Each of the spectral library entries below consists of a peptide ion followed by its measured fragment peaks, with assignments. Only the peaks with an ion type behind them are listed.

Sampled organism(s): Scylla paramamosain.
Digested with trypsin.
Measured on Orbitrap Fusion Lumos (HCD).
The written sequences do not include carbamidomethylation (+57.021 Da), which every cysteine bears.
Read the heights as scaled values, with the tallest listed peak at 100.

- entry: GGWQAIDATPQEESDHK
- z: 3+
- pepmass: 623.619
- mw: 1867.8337
#	mass	relative abundance	Ion
1	101.07	6	immonium Q
2	110.07	16	immonium H
3	129.10	7	y1-H2O
4	147.11	5	y1
5	157.13	14	int AI-CO
6	159.09	100	immonium W
7	185.13	6	int AI
8	187.07	7	int DA
9	200.10	6	y3^2+
10	226.12	15	int PQ
11	229.12	12	int ID
12	244.11	6	int GW
13	266.16	12	y2-H2O
14	270.11	6	int DAT-H2O
15	284.17	25	y2
16	288.12	6	int DAT
17	300.16	14	int AID
18	301.13	13	b3
19	315.15	8	int WQ
20	355.16	6	int PQE
21	484.20	5	int PQEE
22	485.22	10	y8^2+
23	486.23	8	y4
24	615.27	7	y5
25	686.26	13	int PQEESD
26	726.31	7	y6-H2O
27	744.32	13	y6
28	855.35	7	y7-NH3
29	872.37	6	y7
30	951.42	9	y8-H2O
31	969.43	40	y8
Estimated probability: 99%